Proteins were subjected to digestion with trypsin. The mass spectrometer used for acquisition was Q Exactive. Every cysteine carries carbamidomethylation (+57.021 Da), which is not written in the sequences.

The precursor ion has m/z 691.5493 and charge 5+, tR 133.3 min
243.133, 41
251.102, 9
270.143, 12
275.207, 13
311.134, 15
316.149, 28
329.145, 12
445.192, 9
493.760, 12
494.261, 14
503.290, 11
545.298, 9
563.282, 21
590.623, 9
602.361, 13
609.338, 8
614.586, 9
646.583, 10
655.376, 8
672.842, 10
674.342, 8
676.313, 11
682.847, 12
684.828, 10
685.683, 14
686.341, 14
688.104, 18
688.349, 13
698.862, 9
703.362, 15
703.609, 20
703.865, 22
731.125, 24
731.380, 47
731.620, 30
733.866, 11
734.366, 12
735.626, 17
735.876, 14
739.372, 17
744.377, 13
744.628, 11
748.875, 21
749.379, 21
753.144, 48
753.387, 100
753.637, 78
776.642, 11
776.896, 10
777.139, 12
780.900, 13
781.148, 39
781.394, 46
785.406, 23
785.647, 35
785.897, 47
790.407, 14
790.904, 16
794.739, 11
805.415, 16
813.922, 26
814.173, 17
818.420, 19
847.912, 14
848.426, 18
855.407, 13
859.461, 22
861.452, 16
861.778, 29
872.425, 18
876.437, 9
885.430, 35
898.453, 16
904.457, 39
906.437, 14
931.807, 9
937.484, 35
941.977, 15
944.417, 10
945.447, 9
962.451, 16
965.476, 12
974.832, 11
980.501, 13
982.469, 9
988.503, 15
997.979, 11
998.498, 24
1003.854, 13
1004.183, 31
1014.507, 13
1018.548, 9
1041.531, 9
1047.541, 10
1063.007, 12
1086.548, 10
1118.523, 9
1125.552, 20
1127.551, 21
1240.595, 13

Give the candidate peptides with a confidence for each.
SDLEAQVESLKEELLCLKQN(deam)HEQEVNTLR
Conf.: 95%
Alternative assignments: nothing close

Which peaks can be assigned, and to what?
y4+: 503.290
y5+ +V: 602.361
y7+ +QE: 859.461
y8+ +E: 988.503
y9+ +H: 1125.552
y9++: 563.282
y10+ +N(deam): 1240.595
y11++ +Q: 684.828
y12++ +K: 748.875
y13++ +L: 805.415
y14++ +C: 885.430
y14+++: 590.623
y15++ +L: 941.977
y18++ +EEL: 1127.551
y19+++ +K: 794.739
y21+++ +SL: 861.452
y22+++ +E: 904.457
y23+++ +V: 937.484
y25+++ +AQ: 1003.854
b3+ +SDL: 316.149
b4+ +E: 445.192
y11-NH3++: 676.313
y14-H2O++: 876.437
int EAQ-H2O: 311.134
int EAQ: 329.145
y12++ isotope: 749.379
y25+++ isotope: 1004.183

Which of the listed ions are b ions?
b3 and b4.